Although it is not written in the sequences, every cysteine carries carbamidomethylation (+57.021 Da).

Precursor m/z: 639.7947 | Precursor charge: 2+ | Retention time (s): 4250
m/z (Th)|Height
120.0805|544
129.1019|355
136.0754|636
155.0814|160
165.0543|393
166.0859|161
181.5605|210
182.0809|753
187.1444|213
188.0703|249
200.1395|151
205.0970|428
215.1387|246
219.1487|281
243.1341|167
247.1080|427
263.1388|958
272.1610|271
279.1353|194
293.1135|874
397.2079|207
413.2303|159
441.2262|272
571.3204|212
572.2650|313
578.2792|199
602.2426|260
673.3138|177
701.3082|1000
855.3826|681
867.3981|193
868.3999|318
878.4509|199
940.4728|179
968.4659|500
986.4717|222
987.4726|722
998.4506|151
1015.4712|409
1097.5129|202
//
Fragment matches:
182.0809: y1 +Y
578.2792: y5
441.2262: b4
572.2650: b5 +M
701.3082: b6 +E
855.3826: b8 +PG
968.4659: b9 +L
1097.5129: b10 +E
293.1135: y2-H2O
219.1487: a2
413.2303: a4
673.3138: a6
940.4728: a9
155.0814: int PG
205.0970: int FG
215.1387: int LE-CO
243.1341: int LE
397.2079: int EPGL
120.0805: F immonium
136.0754: Y immonium
Best candidate: VFGHMEPGLEY
P(correct): 99%
Other possibilities: none in contention
Mods: none
Chemical formula: C59H83N13O17S
Monoisotopic mass: 1277.5751 Da
Bonds covered: 6 of 10
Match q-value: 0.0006
Protein's organism: Homo sapiens
Neutral mass: 1277.575 Da

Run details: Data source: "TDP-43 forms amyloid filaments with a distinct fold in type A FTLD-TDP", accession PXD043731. Species of origin: Homo sapiens. Proteolytic enzyme: chymotrypsin. These are HCD spectra acquired on Orbitrap Eclipse.